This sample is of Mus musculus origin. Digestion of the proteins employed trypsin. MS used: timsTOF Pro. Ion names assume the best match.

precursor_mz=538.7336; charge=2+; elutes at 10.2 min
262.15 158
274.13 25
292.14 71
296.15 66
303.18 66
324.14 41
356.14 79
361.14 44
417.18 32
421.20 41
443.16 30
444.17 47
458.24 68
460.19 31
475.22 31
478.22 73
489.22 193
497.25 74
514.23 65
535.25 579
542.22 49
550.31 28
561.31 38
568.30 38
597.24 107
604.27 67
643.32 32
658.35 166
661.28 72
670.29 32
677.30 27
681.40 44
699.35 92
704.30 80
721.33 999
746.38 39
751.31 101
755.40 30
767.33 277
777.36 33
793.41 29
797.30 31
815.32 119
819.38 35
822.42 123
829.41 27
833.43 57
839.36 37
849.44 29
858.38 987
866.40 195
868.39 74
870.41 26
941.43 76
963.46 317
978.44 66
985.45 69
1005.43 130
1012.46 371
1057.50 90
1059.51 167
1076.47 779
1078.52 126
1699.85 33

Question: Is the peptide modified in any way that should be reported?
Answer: Yes, this peptide carries oxidation on M2.

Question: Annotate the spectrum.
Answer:
262.15  y2 +SR
478.22  y4 +TD
535.25  y5 +G
721.33  y6 +W
858.38  y7 +H
356.14  b3 +AM(+15.99)H
542.22  b4 +W
815.32  b7 +GTD
704.30  y6-17
292.14  b3-64
751.31  b7-64
797.30  b7-18
514.23  a4
324.14  int. HW

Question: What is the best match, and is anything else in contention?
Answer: AM(+15.99)HWGTDSR [99%]

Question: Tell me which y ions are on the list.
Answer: y2, y4, y5, y6 and y7.